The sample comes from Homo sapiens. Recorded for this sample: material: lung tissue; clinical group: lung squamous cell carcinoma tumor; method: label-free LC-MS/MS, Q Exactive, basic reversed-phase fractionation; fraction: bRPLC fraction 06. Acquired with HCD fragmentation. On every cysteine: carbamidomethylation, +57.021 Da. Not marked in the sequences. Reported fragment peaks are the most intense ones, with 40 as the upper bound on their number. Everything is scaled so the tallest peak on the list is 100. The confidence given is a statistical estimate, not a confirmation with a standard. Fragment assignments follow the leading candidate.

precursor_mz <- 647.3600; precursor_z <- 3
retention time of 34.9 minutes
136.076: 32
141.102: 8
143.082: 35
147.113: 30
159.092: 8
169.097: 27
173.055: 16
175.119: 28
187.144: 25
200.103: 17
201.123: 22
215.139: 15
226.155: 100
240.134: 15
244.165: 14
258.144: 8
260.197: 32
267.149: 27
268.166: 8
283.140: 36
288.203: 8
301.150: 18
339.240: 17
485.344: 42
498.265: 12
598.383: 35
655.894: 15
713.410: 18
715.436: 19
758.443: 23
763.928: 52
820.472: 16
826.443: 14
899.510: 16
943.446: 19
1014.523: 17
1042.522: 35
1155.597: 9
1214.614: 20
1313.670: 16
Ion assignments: y1 +K at 147.113 | y2 +L at 260.197 | y4 +PK at 485.344 | y10++ at 598.383 | y11++ +D at 655.894 | y12++ +D at 713.410 | y13++ +T at 763.928 | y14++ +I at 820.472 | y16++ +GT at 899.510 | b1 +(+43.01)-V at 143.082 | b2 +G at 200.103 | b3 +T at 301.150 | b3-H2O at 283.140 | internal PKL at 339.240
Leading candidate: (+43.01)-VGTITDDVRVQEVPKLK
Estimated probability: 90%
PTMs: carbamylation on the N-terminus
Molecular formula: C84H146N24O28
Calculated mass: 1939.0738 Da
Backbone bonds with an ion: 10 of 16
Source protein: Large ribosomal subunit protein eL18 (RPL18, Q07020)
Measured neutral mass: 1939.058 Da
Order taken from the database: V8-V13, P14-K15